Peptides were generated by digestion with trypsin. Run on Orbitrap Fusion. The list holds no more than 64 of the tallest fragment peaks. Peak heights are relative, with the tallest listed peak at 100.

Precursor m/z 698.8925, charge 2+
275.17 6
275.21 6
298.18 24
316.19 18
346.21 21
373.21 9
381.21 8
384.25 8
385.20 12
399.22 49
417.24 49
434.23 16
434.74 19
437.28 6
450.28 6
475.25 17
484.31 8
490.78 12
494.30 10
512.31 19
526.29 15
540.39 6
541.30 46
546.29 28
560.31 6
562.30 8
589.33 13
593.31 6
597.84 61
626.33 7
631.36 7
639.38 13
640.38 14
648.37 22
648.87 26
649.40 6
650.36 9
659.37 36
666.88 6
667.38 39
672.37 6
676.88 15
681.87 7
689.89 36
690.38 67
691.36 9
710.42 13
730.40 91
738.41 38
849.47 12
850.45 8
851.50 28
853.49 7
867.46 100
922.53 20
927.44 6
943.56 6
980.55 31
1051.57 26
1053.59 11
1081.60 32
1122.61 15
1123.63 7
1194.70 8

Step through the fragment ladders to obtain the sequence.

The precursor appears at m/z 698.8925 with charge 2+; its neutral mass is 1395.770 Da.

From a start of water plus a proton (19.018), the y ions read from the C-terminal end:
y2 275.17: +256.15 = a mass that would fit K + Q
y3 346.21: +71.04 = A
y4 475.25: +129.04 = E
y5 546.29: +71.04 = A
y6 659.37: +113.08 = L/I
y7 730.40: +71.03 = A
y8 867.46: +137.06 = H
y9 980.55: +113.09 = L/I
y10 1081.60: +101.05 = T
y11 1194.70: +113.10 = L/I
How far from the last y ion to MH+? 202.08 = a mass that would fit A + M, or D + S, or T + T

b series, read from the N-terminus, beginning at a proton (1.007):
b? 316.19: +315.18 = a gap (residues unknown)
b? 417.24: +101.05 = T
b? 667.38: +250.14 = a mass that would fit H + L/I
b? 738.41: +71.03 = A
b? 851.50: +113.09 = L/I
b? 922.53: +71.03 = A
b? 1051.57: +129.04 = E
b? 1122.61: +71.04 = A
Step from the final b ion to the whole peptide (MH+ - H2O): 256.16 = a mass that would fit K + Q

These steps get as far as [gap 202.08]LTLHALAEA[gap 256.15], leaving the gaps open. Any L could be I.

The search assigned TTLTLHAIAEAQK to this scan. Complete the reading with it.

TT weighs 202.095, for the gap of 202.08.
QK weighs 256.154, for the gap of 256.15.
Peptide mass: 1395.772 Da (calculated).

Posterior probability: 99%
Matched peaks: 867.46 -> y(8)+; 730.40 -> y(7)+; 690.38 -> precursor-NH3++; 597.84 -> y(11)++; 399.22 -> b(4)-H2O+; 417.24 -> b(4)+; 541.30 -> y(10)++; 667.38 -> b(6)+; 738.41 -> b(7)+; 689.89 -> precursor-H2O++; 659.37 -> y(6)+; 1081.60 -> y(10)+; 980.55 -> y(9)+; 851.50 -> b(8)+; 546.29 -> y(5)+; 1051.57 -> b(10)+; 648.87 -> y(12)++ M+1; 298.18 -> b(3)-H2O+; 648.37 -> y(12)++; 346.21 -> y(3)+; 922.53 -> b(9)+; 512.31 -> b(5)-H2O+; 316.19 -> b(3)+; 475.25 -> y(4)+; 434.23 -> y(8)++; 526.29 -> b(10)++; 1122.61 -> b(11)+; 639.38 -> a(6)+; 589.33 -> y(11)-NH3++; 710.42 -> a(7)+; 490.78 -> y(9)++; 385.20 -> internal AIAE; 850.45 -> y(8)-NH3+; 1194.70 -> y(11)+; 275.17 -> y(2)+